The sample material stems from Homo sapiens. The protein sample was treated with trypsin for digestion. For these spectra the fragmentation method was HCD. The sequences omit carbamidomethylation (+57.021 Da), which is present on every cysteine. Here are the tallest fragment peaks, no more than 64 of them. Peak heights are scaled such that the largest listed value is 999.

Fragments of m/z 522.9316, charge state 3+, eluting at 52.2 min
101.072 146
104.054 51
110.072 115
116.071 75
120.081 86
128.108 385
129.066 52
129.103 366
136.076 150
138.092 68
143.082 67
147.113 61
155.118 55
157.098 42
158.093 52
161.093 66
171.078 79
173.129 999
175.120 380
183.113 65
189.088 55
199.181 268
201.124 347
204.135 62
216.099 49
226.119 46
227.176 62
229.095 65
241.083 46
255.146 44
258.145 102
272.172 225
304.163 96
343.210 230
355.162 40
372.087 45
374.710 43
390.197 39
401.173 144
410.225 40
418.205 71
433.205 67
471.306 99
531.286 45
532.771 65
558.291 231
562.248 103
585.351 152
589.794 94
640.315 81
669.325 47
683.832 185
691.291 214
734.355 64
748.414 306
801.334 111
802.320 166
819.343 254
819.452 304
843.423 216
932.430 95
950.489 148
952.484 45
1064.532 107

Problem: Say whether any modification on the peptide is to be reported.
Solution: No.

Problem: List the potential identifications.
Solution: VTSTNNMAYNKAPR, 99%

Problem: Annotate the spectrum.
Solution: 104.054 immonium M; 136.076 immonium Y; 158.093 y1-NH3; 161.093 TS-CO internal; 171.078 TS-H2O internal; 173.129 a2; 175.120 y1; 183.113 b2-H2O; 189.088 TS internal; 201.124 b2; 216.099 TN internal; 229.095 NN internal; 255.146 y2-NH3; 272.172 y2; 343.210 y3; 374.710 y6(2+); 410.225 y7(2+); 471.306 y4; 532.771 y9(2+); 585.351 y5; 589.794 y10(2+); 640.315 y11(2+); 683.832 y12(2+); 734.355 y13(2+); 748.414 y6; 819.452 y7; 950.489 y8; 1064.532 y9

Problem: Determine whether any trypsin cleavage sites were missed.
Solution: Missed after K11; count 1.

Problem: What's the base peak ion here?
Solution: m/z 173.129 corresponds to a2, i.e. the first 2 residues (VT), charge 1+, minus CO.

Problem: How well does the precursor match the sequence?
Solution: Computed m/z 522.9280, giving +7.0 ppm error.